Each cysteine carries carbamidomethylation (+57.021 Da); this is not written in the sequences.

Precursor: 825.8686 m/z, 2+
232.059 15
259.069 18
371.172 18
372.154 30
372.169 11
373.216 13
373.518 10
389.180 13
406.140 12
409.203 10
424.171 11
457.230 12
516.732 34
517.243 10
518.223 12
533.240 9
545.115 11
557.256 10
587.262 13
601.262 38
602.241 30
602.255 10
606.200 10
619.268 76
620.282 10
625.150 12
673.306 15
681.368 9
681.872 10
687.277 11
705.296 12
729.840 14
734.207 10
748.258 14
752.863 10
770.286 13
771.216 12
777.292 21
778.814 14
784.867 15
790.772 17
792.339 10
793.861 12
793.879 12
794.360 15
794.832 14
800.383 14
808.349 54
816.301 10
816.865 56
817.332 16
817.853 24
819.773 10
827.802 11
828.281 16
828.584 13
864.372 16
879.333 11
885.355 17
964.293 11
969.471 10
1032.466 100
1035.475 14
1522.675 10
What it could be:
#1 QLM[Oxidation]ETPANEM[Oxidation]TPTR (firm)
PTMs: oxidation on M3 and oxidation on M10 | Elemental formula: C66H111N19O26S2 | Calculated monoisotopic mass: 1649.7389 Da | Mass error: -9.8 ppm | Bond coverage: 7 of 13 | Measured neutral mass: 1649.723 Da
Explained peaks: 1032.466 y9, 619.268 b5, 816.865 p-H2O²⁺, 601.262 b5-H2O, 516.732 y9²⁺, 372.154 b3-NH3, 602.241 b5-NH3, 371.172 b3-H2O, 864.372 y7, 800.383 y7-CH4SO, 373.216 y3, 389.180 b3, 705.296 y12²⁺, 457.230 y4-NH3, 518.223 b4, 1522.675 y13

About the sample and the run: Conditions of this sample: organism: Macaca fascicularis; material: sperm. Proteins were digested with trypsin. Instrument | timsTOF Pro.